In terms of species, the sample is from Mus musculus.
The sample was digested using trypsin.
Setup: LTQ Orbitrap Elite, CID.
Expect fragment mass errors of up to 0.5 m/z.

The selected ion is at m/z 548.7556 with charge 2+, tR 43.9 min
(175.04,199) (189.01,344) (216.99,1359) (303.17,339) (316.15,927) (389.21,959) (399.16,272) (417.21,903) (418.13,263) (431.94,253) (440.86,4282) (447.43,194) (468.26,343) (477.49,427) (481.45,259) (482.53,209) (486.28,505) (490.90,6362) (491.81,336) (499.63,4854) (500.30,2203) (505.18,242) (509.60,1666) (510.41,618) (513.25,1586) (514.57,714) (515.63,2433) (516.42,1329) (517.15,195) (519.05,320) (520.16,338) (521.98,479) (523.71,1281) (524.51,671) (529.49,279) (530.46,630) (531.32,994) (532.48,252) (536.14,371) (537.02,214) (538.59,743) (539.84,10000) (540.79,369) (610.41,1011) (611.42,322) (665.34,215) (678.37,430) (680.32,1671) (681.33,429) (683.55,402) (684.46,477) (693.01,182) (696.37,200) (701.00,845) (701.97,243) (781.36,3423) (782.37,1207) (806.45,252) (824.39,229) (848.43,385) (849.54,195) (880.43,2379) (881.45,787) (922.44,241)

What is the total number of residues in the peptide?
Number of residues: 9.

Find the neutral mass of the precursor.
By the relation M = (m/z − 1.00728) × 2, M is 1095.497 Da.

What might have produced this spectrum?
SEVTS[Phospho]PIQR
Assignment confidence: 0.99

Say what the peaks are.
175.04,y1
189.01,a2
216.99,b2
303.17,y2
316.15,b3
389.21,a4
417.21,b4
418.13,b4 M+1
440.86,y7++
486.28,b5-H3PO4
499.63,prec-H3PO4++
513.25,y4
539.84,prec-H2O++
680.32,y5
696.37,b7-H3PO4
781.36,y6
824.39,b8-H3PO4
880.43,y7
881.45,y7 M+1
922.44,b8

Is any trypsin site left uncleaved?
No.

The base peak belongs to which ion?
It is prec-H2O++ at m/z 539.84: the whole peptide after loss of water.